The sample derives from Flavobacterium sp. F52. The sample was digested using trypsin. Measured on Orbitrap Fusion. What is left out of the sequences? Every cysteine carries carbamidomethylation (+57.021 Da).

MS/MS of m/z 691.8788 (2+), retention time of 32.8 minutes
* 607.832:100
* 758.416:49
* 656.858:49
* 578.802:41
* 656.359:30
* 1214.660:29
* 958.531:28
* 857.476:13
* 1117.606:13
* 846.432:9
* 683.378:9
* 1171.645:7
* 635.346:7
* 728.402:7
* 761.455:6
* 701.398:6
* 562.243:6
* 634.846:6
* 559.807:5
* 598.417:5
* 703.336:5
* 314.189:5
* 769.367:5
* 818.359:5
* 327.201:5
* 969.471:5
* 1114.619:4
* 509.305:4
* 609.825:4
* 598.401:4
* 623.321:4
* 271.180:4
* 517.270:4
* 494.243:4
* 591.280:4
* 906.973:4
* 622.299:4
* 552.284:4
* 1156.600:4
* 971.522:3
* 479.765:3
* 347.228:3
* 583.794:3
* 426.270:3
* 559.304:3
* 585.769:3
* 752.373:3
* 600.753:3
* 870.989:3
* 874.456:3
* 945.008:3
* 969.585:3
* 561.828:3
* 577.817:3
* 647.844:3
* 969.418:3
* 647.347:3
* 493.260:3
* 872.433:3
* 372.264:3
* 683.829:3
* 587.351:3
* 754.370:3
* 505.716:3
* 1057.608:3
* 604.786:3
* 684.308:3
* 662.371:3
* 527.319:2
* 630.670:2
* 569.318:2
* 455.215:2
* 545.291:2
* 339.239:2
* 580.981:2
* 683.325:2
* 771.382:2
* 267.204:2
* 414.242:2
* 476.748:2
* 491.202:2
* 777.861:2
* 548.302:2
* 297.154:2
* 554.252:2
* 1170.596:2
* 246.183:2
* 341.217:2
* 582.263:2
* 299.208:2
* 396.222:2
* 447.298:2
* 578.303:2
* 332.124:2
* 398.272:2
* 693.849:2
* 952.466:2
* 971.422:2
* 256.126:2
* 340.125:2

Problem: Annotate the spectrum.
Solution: y2 +VK at 246.183; y3 +T at 347.228; y7 at 761.455; y10 +PMQ at 1117.606; y10++ at 559.304; y11 +P at 1214.660; y11++ at 607.832; y12++ +P at 656.359; b5 at 494.243; b6 +Q at 622.299; y12-NH3++ at 647.844; int QAP at 297.154

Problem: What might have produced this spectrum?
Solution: APPPMQAPFVTVK
ID confidence: 99%
Another precursor seems to contribute: VLGGVTVGNADLIR, charge 2, m/z 692.40; its peaks: b4 at 327.201; b5 at 426.270; b6 at 527.319; y5 at 587.351; y6 at 701.398; y7 at 758.416; y9 at 958.531; y11 at 1114.619; y12 at 1171.645